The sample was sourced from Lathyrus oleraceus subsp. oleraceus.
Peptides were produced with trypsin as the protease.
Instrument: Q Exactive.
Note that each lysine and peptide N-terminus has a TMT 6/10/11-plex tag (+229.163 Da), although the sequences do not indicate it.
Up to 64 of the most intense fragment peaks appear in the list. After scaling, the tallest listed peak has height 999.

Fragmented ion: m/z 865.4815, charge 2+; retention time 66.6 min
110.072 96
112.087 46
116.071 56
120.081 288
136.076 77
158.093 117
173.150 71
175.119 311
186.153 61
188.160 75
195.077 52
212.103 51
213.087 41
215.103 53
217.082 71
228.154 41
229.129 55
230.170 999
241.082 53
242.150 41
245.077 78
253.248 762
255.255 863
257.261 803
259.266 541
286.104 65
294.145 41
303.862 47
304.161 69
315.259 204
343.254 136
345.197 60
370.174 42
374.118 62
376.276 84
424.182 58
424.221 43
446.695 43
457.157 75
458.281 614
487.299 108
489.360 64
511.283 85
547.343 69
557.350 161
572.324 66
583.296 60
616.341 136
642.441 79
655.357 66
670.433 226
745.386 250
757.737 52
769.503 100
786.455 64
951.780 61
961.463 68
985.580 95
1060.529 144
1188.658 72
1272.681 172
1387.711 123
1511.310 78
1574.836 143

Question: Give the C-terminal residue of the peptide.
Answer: Arginine, symbol R.

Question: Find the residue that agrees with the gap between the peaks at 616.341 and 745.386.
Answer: The observed gap, 129.045, agrees with the residue mass of glutamate (E), 129.043.

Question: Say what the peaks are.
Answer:
| m/z | ion |
|---|---|
| 112.09 | immonium R-NH3 |
| 158.09 | y1-NH3 |
| 175.12 | y1 |
| 229.13 | y2-NH3 |
| 230.17 | whole tag |
| 315.26 | a1 |
| 343.25 | b1 |
| 374.12 | internal-DEE |
| 458.28 | b2 |
| 487.30 | y4 |
| 557.35 | b3 |
| 616.34 | y5 |
| 642.44 | a4 |
| 670.43 | b4 |
| 745.39 | y6 |
| 769.50 | b5 |
| 961.46 | y8 |
| 985.58 | b7 |
| 1060.53 | y9 |
| 1272.68 | y11 |
| 1387.71 | y12 |

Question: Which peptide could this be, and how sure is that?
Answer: IDVLVTDEELQAR - firm

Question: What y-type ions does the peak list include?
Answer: y1, y4, y5, y6, y8, y9, y11 and y12.

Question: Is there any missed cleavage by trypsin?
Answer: Count: 0.